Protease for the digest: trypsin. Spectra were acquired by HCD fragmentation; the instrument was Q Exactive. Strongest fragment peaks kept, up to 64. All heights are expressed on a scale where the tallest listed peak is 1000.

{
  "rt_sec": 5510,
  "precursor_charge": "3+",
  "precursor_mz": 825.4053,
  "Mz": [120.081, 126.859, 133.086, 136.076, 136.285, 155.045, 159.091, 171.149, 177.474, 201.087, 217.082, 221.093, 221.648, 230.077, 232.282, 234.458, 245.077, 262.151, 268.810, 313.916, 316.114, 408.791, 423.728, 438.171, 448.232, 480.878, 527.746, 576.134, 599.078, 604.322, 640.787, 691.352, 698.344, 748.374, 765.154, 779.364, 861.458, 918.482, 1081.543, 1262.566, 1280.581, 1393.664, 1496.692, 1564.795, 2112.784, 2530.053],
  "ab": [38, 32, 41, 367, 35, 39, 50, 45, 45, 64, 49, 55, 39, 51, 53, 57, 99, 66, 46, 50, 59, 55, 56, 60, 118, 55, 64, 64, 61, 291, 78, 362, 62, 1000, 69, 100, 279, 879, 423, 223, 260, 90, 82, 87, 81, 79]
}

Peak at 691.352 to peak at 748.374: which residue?
The spacing of 57.022 matches glycine (G), whose residue mass is 57.021.

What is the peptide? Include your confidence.
* DEAEALHLANDTLYGLGSGVWSR (prob. 99%)

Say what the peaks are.
- y2+, 262.151
- y3+, 448.232
- y5+, 604.322
- y6+, 691.352
- y7+, 748.374
- y8+, 861.458
- y9+, 918.482
- y10+, 1081.543
- b2+, 245.077
- b3+, 316.114
- b12+, 1280.581
- b12++, 640.787
- b13+, 1393.664
- b12-H2O+, 1262.566
- a2+, 217.082
- internal EA, 201.087
- internal YG, 221.093
- internal ND, 230.077
- imm(Y), 136.076
- imm(W), 159.091

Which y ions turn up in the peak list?
y2, y3, y5, y6, y7, y8, y9 and y10.